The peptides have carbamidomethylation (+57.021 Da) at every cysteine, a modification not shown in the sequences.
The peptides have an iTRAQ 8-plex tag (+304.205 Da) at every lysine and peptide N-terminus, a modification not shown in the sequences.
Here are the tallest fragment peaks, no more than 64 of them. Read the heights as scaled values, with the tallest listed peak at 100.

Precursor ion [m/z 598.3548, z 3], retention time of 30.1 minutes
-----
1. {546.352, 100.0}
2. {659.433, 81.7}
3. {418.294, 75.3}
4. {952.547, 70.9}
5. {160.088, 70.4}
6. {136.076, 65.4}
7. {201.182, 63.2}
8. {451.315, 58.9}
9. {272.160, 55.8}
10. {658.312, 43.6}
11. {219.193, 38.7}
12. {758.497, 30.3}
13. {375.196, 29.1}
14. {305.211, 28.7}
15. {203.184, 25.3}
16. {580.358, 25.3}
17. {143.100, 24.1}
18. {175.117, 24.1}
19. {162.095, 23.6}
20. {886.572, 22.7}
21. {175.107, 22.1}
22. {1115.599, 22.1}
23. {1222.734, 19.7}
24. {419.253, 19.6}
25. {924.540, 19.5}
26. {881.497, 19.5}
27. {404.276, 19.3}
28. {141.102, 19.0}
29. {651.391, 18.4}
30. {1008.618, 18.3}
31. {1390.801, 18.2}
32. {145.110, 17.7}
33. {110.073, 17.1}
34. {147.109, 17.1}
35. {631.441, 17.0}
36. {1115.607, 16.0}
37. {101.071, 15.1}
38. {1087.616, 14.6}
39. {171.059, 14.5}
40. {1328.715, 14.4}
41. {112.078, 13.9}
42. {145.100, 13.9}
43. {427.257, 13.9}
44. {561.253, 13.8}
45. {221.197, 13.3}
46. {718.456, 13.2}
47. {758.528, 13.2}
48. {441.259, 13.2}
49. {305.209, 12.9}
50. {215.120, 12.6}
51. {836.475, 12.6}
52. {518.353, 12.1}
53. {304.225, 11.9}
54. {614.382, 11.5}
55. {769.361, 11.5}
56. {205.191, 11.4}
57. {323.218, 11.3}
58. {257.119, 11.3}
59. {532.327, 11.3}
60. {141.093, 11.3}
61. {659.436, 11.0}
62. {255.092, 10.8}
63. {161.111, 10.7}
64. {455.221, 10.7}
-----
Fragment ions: y1 451.32, y2 580.36, y3 651.39, y5 836.48, b1 418.29, b2 546.35, b3 659.44, b4 758.50, b5 886.57, a2 518.35, a3 631.44, imm Q 101.07, cleaved tag 305.21
Peptide: LQLVQAGQAEK (very strong, 99%)
Modified residues: only the fixed ones; Chemical formula: C65[13C]14H137N21[15N]2O23; Bond coverage: 9 of 10

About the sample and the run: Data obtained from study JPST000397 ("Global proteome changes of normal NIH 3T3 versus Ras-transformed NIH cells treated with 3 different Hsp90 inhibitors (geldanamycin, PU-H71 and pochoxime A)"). Sample origin: Mus musculus. Conditions of this sample: material: cultured fibroblast cells; time: 24 h treatment; medium: DMEM with 10% fetal bovine serum; mixed in run: normal NIH-3T3 and Ras-transformed NIH-3T3 cells treated with vehicle (DMSO), geldanamycin, PU-H71 or pochoxime A. Enzyme: trypsin. What were the spectra measured on? TripleTOF 5600.